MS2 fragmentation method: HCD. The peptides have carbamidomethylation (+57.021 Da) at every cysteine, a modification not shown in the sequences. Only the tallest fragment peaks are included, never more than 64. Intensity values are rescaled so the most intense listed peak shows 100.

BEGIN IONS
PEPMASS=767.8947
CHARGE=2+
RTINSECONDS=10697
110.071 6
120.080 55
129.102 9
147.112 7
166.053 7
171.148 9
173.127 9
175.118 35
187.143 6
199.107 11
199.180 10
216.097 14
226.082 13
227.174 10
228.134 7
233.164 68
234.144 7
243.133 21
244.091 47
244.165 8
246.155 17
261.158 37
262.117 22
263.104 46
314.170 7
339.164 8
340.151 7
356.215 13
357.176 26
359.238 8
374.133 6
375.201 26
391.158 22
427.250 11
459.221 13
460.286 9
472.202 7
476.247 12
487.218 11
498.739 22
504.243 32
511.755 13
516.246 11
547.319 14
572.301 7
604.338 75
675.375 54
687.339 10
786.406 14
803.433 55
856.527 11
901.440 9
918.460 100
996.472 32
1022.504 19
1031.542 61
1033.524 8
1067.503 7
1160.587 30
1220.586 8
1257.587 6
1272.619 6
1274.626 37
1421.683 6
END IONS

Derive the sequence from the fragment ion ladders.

Since the precursor at m/z 767.8947 has charge 2+, its neutral mass is 1533.775 Da.

The y ions, taken from the C-terminus, build up from water plus a proton (19.018):
y1 175.118: +156.100 = R
y2 246.155: +71.037 = A
y3 359.238: +113.083 = L/I
y4 460.286: +101.048 = T
y5 547.319: +87.033 = S
y6 604.338: +57.019 = G
y7 675.375: +71.037 = A
y8 803.433: +128.058 = Q
y9 918.460: +115.027 = D
y10 1031.542: +113.082 = L/I
y11 1160.587: +129.045 = E
y12 1274.626: +114.039 = N
y13 1421.683: +147.057 = F
Subtracting the last y ion from MH+: 113.10 = L/I

In the b series, reading runs from the N-terminus and begins at a proton (1.007):
b2 261.158: +260.151 = tentatively F + L/I, order unknown
b3 375.201: +114.043 = N
b4 504.243: +129.042 = E

Answer: the peptide is IFNELDQAGSTLAR, with calculated mass 1533.779 Da. Note that the steps do not separate L from I.

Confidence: 0.99
Annotation: y1 = 175.118, y2 = 246.155, y3 = 359.238, y4 = 460.286, y5 = 547.319, y6 = 604.338, y7 = 675.375, y8 = 803.433, y9 = 918.460, y10 = 1031.542, y11 = 1160.587, y12 = 1274.626, y13 = 1421.683, b2 = 261.158, b3 = 375.201, b4 = 504.243, y8-NH3 = 786.406, y9-NH3 = 901.440, b4-NH3 = 487.218, a2 = 233.164, a4 = 476.247, internal-AGS = 216.097, internal-NE-H2O = 226.082, internal-EL = 243.133, internal-NE = 244.091, internal-FN = 262.117, internal-NEL-H2O = 339.164, internal-NEL = 357.176, internal-FNE = 391.158, internal-NELD = 472.202, imm F = 120.080